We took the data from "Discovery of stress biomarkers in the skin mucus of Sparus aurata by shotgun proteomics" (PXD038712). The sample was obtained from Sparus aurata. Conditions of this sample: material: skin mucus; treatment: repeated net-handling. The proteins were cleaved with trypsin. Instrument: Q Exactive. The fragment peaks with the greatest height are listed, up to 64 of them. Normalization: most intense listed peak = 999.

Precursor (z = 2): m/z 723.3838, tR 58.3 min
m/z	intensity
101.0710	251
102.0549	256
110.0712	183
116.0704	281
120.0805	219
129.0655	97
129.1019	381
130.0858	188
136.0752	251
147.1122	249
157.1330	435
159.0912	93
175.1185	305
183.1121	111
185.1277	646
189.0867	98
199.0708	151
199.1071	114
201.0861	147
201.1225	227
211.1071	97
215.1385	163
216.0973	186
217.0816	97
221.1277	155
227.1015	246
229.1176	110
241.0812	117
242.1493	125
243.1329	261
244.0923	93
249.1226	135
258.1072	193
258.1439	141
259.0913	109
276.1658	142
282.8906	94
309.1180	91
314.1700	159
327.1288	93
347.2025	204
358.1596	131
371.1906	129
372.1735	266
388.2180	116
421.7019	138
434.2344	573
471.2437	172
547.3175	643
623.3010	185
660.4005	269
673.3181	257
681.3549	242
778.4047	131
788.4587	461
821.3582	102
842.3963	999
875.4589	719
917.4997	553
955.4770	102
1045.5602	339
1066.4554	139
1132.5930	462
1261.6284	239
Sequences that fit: {"LAESQEQILSATR": "99%"}
Mass error: +0.6 ppm | Matched intensity: 40% | Bond coverage: 11 of 12 | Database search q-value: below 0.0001 | Species: Sparus aurata | Measured neutral mass: 1444.753 Da | Residues the ladder does not order: L1-A2
Identified fragments:
101.0710,imm(Q)
102.0549,imm(E)
157.1330,a2
175.1185,y1
185.1277,b2
276.1658,y2
314.1700,b3
347.2025,y3
371.1906,internal-EQI
434.2344,y4
547.3175,y5
660.4005,y6
788.4587,y7
917.4997,y8
1045.5602,y9
1132.5930,y10
1261.6284,y11